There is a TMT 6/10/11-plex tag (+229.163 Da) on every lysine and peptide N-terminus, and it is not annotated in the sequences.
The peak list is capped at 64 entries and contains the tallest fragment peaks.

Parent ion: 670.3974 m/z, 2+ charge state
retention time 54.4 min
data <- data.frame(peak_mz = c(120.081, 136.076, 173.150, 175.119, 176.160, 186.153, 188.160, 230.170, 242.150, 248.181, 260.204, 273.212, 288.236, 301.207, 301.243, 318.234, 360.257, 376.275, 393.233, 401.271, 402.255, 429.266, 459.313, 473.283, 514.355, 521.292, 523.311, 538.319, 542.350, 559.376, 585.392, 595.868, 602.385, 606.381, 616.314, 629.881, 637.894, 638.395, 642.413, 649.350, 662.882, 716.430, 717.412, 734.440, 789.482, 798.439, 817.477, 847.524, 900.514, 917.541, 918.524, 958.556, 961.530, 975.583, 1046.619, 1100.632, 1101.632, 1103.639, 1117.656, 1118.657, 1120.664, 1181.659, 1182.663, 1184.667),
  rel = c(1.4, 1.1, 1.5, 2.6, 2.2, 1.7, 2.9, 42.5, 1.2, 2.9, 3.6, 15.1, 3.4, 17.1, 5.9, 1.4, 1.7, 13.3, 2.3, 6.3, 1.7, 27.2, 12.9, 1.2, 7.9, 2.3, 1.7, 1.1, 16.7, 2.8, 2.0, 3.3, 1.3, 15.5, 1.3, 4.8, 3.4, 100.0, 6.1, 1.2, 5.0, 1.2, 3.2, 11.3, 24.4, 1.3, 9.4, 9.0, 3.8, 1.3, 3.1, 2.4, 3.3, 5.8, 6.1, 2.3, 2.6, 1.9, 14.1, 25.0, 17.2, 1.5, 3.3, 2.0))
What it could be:
#1 AQLQFM[Oxidation]K | probable, 95%
Molecular formula: C55[13C]8H104N12[15N]2O15S
Calculated mass: 1338.7735 Da
Precursor mass error: +5.0 ppm
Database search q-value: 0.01
Protein match: Cytochrome c oxidase assembly factor 3, mitochondrial (Ccdc56, P0DKM0)
Taxon: Drosophila melanogaster
Precursor neutral mass: 1338.780 Da
Residues whose order the peaks leave open: Q4-F5
Fragment annotation: 120.08 -> imm. F | 230.17 -> cleaved tag | 273.21 -> a1 | 301.21 -> b1 | 376.28 -> y1 | 401.27 -> a2 | 429.27 -> b2 | 459.31 -> y2-CH4SO | 514.36 -> a3 | 523.31 -> y2 | 542.35 -> b3 | 606.38 -> y3-CH4SO | 638.40 -> prec-CH4SO++ | 734.44 -> y4-CH4SO | 789.48 -> a5 | 798.44 -> y4 | 817.48 -> b5 | 847.52 -> y5-CH4SO | 900.51 -> b6-CH4SO | 975.58 -> y6-CH4SO

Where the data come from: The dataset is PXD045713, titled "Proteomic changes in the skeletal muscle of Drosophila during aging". Organism: Drosophila melanogaster. The sample was digested using trypsin. Fragmentation by HCD; spectra measured on Orbitrap Fusion.